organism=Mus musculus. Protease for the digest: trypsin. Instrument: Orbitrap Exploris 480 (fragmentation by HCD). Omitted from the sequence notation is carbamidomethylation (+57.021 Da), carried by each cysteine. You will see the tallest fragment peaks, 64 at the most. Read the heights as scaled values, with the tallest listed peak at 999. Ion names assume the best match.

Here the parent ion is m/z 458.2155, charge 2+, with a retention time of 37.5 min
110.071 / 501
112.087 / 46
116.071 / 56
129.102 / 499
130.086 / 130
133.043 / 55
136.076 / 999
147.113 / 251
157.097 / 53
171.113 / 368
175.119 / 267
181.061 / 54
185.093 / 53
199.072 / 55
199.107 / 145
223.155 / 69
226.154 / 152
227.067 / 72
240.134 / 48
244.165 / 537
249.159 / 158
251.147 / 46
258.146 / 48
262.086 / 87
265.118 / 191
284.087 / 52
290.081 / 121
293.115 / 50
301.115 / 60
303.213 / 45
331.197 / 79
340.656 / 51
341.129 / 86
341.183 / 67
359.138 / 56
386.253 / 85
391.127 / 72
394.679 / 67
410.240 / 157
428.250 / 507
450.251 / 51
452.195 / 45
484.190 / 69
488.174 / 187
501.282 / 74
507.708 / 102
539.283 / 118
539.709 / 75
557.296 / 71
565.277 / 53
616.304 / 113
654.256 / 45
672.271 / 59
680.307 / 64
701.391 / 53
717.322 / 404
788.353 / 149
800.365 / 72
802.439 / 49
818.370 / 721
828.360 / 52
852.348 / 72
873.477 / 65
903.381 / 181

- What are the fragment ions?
  129.102 (y1-H2O), 130.086 (y1-NH3), 133.043 (Imm-C(cam)), 147.113 (y1), 157.097 (internal-PS-CO), 171.113 (a2), 185.093 (internal-PS), 199.107 (b2), 226.154 (y2-H2O), 244.165 (y2), 262.086 (internal-TC), 290.081 (internal-CE), 331.197 (y3), 341.129 (b3-H2O), 359.138 (b3), 391.127 (internal-TCE), 410.240 (y4-H2O), 428.250 (y4), 539.283 (y5-H2O), 557.296 (y5), 654.256 (b6-H2O), 672.271 (b6), 717.322 (y6), 800.365 (y7-H2O), 818.370 (y7)

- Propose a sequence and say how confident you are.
  PTCEPSPK
Confidence: 99%

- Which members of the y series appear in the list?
  y1, y2, y3, y4, y5, y6 and y7.

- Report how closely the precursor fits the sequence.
  Calculation gives m/z 458.2157, hence an error of -0.4 ppm.

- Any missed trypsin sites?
  Missed sites: 0.